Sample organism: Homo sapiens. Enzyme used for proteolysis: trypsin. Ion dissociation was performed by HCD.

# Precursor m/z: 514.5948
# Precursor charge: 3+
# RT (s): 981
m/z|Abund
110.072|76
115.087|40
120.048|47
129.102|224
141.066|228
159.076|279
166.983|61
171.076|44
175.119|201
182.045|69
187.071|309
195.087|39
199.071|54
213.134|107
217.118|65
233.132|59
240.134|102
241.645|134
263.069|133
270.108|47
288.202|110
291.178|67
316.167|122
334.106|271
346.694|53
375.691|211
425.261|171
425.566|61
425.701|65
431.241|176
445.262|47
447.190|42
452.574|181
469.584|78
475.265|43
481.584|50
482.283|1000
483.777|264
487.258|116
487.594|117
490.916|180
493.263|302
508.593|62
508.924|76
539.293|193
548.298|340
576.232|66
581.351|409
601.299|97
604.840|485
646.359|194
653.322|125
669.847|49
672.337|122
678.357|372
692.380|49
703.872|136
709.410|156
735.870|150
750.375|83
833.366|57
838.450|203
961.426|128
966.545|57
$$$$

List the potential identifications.
ADM[Oxidation]LEKEQVGHIR
ID confidence: 99%

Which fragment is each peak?
H immonium at 110.072, a2 at 159.076, y1 at 175.119, b2 at 187.071, int GH at 195.087, y3^2 at 213.134, y4-NH3^2 at 233.132, y4^2 at 241.645, int DM[Oxidation] at 263.069, b3-CH4SO at 270.108, y2 at 288.202, y5^2 at 291.178, b3 at 334.106, y6-NH3^2 at 346.694, y3 at 425.261, b4 at 447.190, y11^3 at 452.574, y8-NH3^2 at 475.265, y4 at 482.283, y8^2 at 483.777, y12^3 at 490.916, parent-CH4SO^3 at 493.263, parent-H2O^3 at 508.593, parent-NH3^3 at 508.924, y9-H2O^2 at 539.293, y9^2 at 548.298, b5 at 576.232, y5 at 581.351, y10^2 at 604.840, y11-CH4SO^2 at 646.359, y11-NH3^2 at 669.847, y11^2 at 678.357, y6-NH3 at 692.380, y12-CH4SO^2 at 703.872, y6 at 709.410, y12^2 at 735.870, b7 at 833.366, y7 at 838.450, b8 at 961.426, y8 at 966.545